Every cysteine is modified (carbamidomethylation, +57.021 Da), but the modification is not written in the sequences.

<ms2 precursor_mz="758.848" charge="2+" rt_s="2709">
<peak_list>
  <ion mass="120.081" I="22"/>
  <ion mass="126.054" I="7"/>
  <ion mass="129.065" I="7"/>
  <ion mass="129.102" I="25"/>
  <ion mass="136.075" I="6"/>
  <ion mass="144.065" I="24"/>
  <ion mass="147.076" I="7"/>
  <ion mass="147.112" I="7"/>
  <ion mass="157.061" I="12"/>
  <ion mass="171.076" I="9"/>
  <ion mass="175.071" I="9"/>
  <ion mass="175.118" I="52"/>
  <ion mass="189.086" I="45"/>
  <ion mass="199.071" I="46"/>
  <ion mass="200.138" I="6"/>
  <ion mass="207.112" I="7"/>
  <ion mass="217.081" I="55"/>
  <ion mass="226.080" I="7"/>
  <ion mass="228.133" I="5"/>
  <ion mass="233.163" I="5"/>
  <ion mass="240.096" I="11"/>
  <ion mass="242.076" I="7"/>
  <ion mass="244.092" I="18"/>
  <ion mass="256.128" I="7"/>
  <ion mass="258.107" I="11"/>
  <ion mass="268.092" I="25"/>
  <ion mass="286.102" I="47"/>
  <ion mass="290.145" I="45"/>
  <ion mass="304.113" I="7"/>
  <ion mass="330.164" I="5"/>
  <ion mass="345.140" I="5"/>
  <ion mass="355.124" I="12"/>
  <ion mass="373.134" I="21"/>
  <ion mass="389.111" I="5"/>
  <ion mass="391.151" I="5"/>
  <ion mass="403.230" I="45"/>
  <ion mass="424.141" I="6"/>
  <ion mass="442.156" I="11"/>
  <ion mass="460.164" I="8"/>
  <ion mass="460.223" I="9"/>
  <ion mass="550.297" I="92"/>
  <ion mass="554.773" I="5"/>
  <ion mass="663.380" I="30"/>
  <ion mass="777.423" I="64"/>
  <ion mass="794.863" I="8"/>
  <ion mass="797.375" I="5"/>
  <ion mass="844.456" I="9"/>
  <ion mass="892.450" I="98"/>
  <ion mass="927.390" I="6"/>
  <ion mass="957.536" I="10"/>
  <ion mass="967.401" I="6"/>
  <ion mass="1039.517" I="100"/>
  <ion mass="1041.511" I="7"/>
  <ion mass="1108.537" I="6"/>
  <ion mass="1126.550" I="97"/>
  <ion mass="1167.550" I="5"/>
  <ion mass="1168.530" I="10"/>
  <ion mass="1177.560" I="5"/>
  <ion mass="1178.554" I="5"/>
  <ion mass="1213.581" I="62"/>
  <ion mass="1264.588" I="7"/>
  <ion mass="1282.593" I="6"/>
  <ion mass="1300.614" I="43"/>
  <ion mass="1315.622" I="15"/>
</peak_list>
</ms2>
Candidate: DTSSSFDNLFIDR - almost certain, 99%
Theoretical neutral mass: 1515.6842 Da
Share of listed intensity explained: 76%
Cleavages seen: 11 of 12
Species: Homo sapiens
Neutral mass: 1515.681 Da
Order not fixed by the main ion series: D1-T2
Fragment matches:
120.081 imm F
147.076 SS-CO internal
157.061 SS-H2O internal
175.071 SS internal
175.118 y(1)
189.086 a(2)
199.071 b(2)-H2O
200.138 NL-CO internal
217.081 b(2)
228.133 NL internal
286.102 b(3)-H2O
290.145 y(2)
304.113 b(3)
373.134 b(4)-H2O
403.230 y(3)
460.164 b(5)-H2O
550.297 y(4)
554.773 y(9)-H2O^2+
663.380 y(5)
777.423 y(6)
892.450 y(7)
967.401 b(9)
1039.517 y(8)
1108.537 y(9)-H2O
1126.550 y(9)
1213.581 y(10)
1282.593 y(11)-H2O
1300.614 y(11)

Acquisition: Taxon: Homo sapiens. Fragmented by HCD.